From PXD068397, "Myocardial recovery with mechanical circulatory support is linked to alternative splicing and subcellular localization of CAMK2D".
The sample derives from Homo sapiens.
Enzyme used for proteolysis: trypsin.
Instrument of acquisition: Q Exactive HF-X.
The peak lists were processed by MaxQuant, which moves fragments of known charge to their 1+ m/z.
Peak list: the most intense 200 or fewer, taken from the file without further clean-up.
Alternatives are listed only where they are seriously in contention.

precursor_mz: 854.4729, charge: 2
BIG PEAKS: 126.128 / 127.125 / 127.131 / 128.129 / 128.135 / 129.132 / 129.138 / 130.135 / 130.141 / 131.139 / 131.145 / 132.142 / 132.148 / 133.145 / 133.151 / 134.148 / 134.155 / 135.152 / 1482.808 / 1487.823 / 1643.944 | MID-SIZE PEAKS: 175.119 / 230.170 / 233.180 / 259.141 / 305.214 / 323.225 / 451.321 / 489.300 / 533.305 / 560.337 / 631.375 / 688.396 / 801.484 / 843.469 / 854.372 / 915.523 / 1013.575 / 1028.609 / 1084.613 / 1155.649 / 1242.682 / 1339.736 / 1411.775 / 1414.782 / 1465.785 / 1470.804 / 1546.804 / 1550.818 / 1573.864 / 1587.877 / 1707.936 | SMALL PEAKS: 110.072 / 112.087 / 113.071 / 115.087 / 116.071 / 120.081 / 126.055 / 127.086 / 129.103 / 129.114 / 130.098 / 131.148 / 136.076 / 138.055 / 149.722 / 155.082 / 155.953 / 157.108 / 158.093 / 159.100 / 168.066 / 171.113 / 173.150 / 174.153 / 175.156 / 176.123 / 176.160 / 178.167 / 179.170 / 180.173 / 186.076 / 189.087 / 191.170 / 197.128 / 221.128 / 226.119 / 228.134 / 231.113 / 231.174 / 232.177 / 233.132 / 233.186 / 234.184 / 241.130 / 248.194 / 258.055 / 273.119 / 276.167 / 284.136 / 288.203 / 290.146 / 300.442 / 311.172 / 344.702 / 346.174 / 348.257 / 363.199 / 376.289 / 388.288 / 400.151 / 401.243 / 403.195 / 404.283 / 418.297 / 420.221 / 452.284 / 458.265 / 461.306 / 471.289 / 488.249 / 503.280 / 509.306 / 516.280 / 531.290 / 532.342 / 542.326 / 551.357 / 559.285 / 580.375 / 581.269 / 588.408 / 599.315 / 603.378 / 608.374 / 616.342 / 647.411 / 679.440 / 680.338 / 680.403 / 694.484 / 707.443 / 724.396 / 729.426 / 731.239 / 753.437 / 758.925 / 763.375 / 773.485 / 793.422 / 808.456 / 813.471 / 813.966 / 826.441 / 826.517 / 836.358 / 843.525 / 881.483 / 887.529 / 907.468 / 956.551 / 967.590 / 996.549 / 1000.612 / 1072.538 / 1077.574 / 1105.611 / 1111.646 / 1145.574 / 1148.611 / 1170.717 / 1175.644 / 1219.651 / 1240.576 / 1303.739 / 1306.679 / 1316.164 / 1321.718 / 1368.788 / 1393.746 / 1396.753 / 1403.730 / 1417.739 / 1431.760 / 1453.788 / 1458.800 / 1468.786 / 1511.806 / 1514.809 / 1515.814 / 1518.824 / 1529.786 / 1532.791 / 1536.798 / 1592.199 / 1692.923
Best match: [TMTpro]-PSAAGINLM[Oxidation]IGSTR, probability 99%
Mods: a TMTpro tag on the N-terminus and oxidation on M9
Formula: C66[13C]7H127N19[15N]2O23S
Theoretical neutral mass: 1706.9310 Da
Mass error: +0.1 ppm
Share of listed intensity explained: 65%
Bond coverage: 13 of 13
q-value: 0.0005
From protein: ATP-dependent RNA helicase A (DHX9, Q08211)
Residues: 1141-1154
Species: Homo sapiens
Observed mass: 1706.931 Da
Ion assignments: 175.119 [y1]; 276.167 [y2]; 363.199 [y3]; 420.221 [y4]; 533.305 [y5]; 680.338 [y6]; 793.422 [y7]; 907.468 [y8]; 1077.574 [y10]; 1148.611 [y11]; 1219.651 [y12]; 1306.679 [y13]; 489.300 [b2]; 560.337 [b3]; 631.375 [b4]; 688.396 [b5]; 801.484 [b6]; 915.523 [b7]; 1028.609 [b8]; 1175.644 [b9]; 157.108 [y1-H2O]; 158.093 [y1-NH3]; 259.141 [y2-NH3]; 346.174 [y3-NH3]; 403.195 [y4-NH3]; 516.280 [y5-NH3]; 616.342 [y6-CH4SO]; 729.426 [y7-CH4SO]; 843.469 [y8-CH4SO]; 956.551 [y9-CH4SO]; 1013.575 [y10-CH4SO]; 1084.613 [y11-CH4SO]; 1155.649 [y12-CH4SO]; 1242.682 [y13-CH4SO]; 471.289 [b2-H2O]; 542.326 [b3-H2O]; 1111.646 [b9-CH4SO]; 1368.788 [b12-CH4SO]; 1414.782 [b12-H2O]; 1515.814 [b13-H2O]; 461.306 [a2]; 532.342 [a3]; 603.378 [a4]; 773.485 [a6]; 887.529 [a7]; 1000.612 [a8]; 1707.936 [precursor]; 112.087 [imm(R-NH3)]; 129.114 [imm(R)]; 305.214 [tag ion]; 126.128 [tag reporter]; 127.125 [tag reporter]; 127.131 [tag reporter]; 128.129 [tag reporter]; 128.135 [tag reporter]; 129.132 [tag reporter]; 129.138 [tag reporter]; 130.135 [tag reporter]; 130.141 [tag reporter]; 131.139 [tag reporter]; 131.145 [tag reporter]; 131.148 [tag reporter]; 132.142 [tag reporter]; 132.148 [tag reporter]; 133.145 [tag reporter]; 133.151 [tag reporter]; 134.148 [tag reporter]; 134.155 [tag reporter]; 135.152 [tag reporter]; 176.123 [y1+i]